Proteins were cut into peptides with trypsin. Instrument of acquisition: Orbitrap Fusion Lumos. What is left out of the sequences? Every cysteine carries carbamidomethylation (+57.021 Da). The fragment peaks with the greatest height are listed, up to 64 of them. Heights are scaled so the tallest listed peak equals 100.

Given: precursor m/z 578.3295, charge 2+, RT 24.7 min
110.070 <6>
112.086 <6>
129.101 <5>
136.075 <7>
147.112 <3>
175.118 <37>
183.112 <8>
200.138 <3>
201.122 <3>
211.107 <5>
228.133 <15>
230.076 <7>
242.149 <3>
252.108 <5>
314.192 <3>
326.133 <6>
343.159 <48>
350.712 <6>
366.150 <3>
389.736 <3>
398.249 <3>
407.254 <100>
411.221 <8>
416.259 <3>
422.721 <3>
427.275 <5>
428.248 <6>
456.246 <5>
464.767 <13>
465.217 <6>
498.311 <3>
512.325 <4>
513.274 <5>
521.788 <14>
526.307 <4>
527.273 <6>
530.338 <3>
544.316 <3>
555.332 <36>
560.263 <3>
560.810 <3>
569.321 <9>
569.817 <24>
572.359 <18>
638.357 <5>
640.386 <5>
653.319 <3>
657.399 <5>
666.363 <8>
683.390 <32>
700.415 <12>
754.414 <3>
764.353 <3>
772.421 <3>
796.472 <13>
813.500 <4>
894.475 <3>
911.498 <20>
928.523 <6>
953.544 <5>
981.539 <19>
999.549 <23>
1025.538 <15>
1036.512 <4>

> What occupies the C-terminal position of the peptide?
Arginine, written R.

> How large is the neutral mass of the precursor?
Using (m/z − 1.00728) × 2, the mass is 1154.644 Da.

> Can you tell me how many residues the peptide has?
Residues: 10.

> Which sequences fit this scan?
1. LNDLQGALRR - 99%

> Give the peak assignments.
112.086: Imm-R-NH3 | 175.118: y1 | 200.138: a2 | 211.107: b2-NH3 | 228.133: b2 | 230.076: int. ND | 242.149: int. LQ | 314.192: y2-NH3 | 326.133: b3-NH3 | 343.159: b3 | 350.712: y6++ | 398.249: int. GALR | 407.254: y7++ | 427.275: y3-NH3 | 428.248: a4 | 456.246: b4 | 464.767: y8++ | 498.311: y4-NH3 | 513.274: y9-NH3++ | 521.788: y9++ | 555.332: y5-NH3 | 569.321: p-H2O++ | 569.817: p-NH3++ | 572.359: y5 | 683.390: y6-NH3 | 700.415: y6 | 796.472: y7-NH3 | 813.500: y7 | 911.498: y8-NH3 | 928.523: y8 | 953.544: a9 | 981.539: b9 | 1025.538: y9-NH3